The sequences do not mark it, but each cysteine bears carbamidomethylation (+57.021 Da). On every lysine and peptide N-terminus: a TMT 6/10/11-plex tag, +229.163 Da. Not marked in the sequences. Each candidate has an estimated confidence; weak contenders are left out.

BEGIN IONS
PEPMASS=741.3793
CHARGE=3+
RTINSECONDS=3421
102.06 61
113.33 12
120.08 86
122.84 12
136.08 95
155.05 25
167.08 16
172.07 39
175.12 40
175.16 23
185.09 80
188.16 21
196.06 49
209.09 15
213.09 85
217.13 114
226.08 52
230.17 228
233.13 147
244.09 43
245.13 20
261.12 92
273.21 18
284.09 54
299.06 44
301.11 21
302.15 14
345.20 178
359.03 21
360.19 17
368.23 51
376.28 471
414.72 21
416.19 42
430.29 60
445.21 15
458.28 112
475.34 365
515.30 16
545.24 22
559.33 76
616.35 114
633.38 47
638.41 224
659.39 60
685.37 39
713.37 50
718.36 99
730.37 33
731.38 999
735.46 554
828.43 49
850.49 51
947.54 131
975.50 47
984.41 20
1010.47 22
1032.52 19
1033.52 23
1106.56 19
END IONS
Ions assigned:
  731.38 b5
  735.46 y4
  376.28 y1
  475.34 y2
  230.17 whole tag
  638.41 y3
  345.20 b1
  233.13 internal PY-CO
  947.54 y6
  217.13 internal PF-CO
  616.35 b4
  458.28 b2
  136.08 imm(Y)
  261.12 internal PY
  120.08 imm(F)
  213.09 internal DP
  185.09 internal DP-CO
  559.33 b3
  102.06 imm(E)
  430.29 a2
  226.08 internal NE-H2O
  850.49 y5
  368.23 y4++
  713.37 b5-H2O
  828.43 b6
  975.50 b7
  244.09 internal NE
  416.19 internal PFGN
  172.07 internal GN
  1033.52 b8 iso1
  545.24 internal PFGNE
  301.11 internal GNE
  245.13 internal PF
  1032.52 b8
  360.19 internal PYV
  302.15 internal PFG
Sequence: DLTGDPFGNEPDPYVK (confidence 99%)
Formula: C95[13C]8H154N20[15N]2O32
Precursor mass error: -6.6 ppm
Matched intensity: 87%
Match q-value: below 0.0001
Protein match: Novel protein (si:ch211-240l19.8, Q5RI57)
Organism: Danio rerio
Measured neutral mass: 2221.116 Da
Order taken from the database: N9-E10

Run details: The sample was obtained from Danio rerio. Recorded for this sample: material: testis; time: 21 days exposure. Digest: trypsin. The spectra were recorded on Q Exactive.